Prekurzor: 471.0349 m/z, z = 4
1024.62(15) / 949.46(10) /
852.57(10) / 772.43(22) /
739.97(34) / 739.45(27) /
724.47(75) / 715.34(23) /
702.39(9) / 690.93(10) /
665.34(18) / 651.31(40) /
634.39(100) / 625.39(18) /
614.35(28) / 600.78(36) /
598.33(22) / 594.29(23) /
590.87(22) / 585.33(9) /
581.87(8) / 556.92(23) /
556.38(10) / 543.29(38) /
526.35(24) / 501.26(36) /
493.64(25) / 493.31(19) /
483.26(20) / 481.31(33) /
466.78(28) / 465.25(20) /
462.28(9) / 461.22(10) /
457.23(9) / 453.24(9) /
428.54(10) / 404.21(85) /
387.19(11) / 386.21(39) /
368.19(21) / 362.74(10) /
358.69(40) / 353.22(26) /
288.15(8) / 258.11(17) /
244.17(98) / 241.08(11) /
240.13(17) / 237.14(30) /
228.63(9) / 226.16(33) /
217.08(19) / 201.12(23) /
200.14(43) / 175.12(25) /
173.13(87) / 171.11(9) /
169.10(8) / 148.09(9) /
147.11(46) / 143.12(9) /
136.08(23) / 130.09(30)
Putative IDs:
  KSSTPLSEAKKPAALKPK	0.99
Formula: C84H149N23O25 | Calculated mass: 1880.1095 Da | Matched intensity: 64% | Bond coverage: 10 of 17 | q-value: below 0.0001 | Protein match: Microtubule-associated protein 1B (MAP1B, P46821) | Protein's organism: Homo sapiens
Fragment ions: y1 (147.11) | y2 (244.17) | y5 (556.38) | y7 (724.47) | y7^2 (362.74) | y8 (852.57) | y10^2 (526.35) | y11^2 (590.87) | y12^2 (634.39) | y13^2 (690.93) | y14^2 (739.45) | y14^3 (493.31) | b4 (404.21) | b5 (501.26) | b6 (614.35) | y1-NH3 (130.09) | y2-H2O (226.16) | y11-H2O^2 (581.87) | y12-H2O^2 (625.39) | b4-H2O (386.21) | b4-NH3 (387.19) | b5-H2O (483.26) | p-NH3^4 (466.78) | internal-PA (169.10) | internal-LS-CO (173.13) | internal-AK (200.14) | internal-LS (201.12) | internal-SE (217.08) | internal-PAA (240.13) | internal-PAAL (353.22) | internal-PAALK (481.31) | y14^3+i (493.64)

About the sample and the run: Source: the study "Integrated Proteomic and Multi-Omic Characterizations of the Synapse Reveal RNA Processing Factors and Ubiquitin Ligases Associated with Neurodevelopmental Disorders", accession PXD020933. The study covers Homo sapiens and Mus musculus. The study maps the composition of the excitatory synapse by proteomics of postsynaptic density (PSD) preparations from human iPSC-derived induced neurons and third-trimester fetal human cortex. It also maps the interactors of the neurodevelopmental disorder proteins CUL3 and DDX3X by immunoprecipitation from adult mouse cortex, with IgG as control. Experimental condition: strain: hiPSC-derived induced neurons; material: induced neurons; time: 3 weeks; extract: postsynaptic density fraction. The protease used was trypsin. Note that the data were acquired on Q Exactive with HCD fragmentation.